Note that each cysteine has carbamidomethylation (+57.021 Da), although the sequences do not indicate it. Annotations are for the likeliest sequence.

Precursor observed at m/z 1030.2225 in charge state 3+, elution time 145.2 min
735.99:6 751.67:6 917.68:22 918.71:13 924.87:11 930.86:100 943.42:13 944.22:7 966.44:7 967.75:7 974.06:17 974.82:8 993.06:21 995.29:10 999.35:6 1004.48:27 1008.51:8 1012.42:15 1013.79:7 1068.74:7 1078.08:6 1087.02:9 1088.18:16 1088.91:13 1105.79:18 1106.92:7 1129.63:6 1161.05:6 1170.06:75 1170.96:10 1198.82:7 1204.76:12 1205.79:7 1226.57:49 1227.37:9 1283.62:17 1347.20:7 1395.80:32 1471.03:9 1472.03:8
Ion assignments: y8 at 917.68, y9 at 1004.48, y10 at 1105.79, y11 at 1204.76, y13 at 1471.03, y13++ at 735.99, y19++ at 1088.18, y20++ at 1170.06, y21++ at 1226.57, y23++ at 1347.20, y24+++ at 930.86, b7 at 751.67, b16++ at 943.42, b19++ at 1087.02, y8 isotope at 918.71, y10 isotope at 1106.92, y11 isotope at 1205.79, y13 isotope at 1472.03
Match: LGEPQLLYIDLHLIHEVTSPQAFEGLR (90%)
Mods: none | Formula: C142H222N36O41 | Calculated monoisotopic mass: 3087.6393 Da | Mass error: +2.1 ppm | Explained intensity: 63% | Bond coverage: 10 of 26 | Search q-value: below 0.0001 | Precursor neutral mass: 3087.646 Da | Residues whose order the peaks leave open: L1-E3, Q5-L6, I9-I14, H15-E16, P20-R27

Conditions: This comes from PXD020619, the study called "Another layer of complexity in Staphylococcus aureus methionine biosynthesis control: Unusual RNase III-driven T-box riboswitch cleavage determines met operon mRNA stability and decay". The specimen is from Staphylococcus aureus subsp. aureus str. Newman. Sample conditions: strain: Newman; material: cells; medium: chemically defined medium without methionine; treatment: methionine addition after methionine deprivation; dose: 10 mM methionine; time: 60 min after methionine addition; method: Orbitrap Elite, label-free. The proteins were cleaved with trypsin. Which fragmentation method? CID. Expect fragment mass errors of up to 0.5 m/z.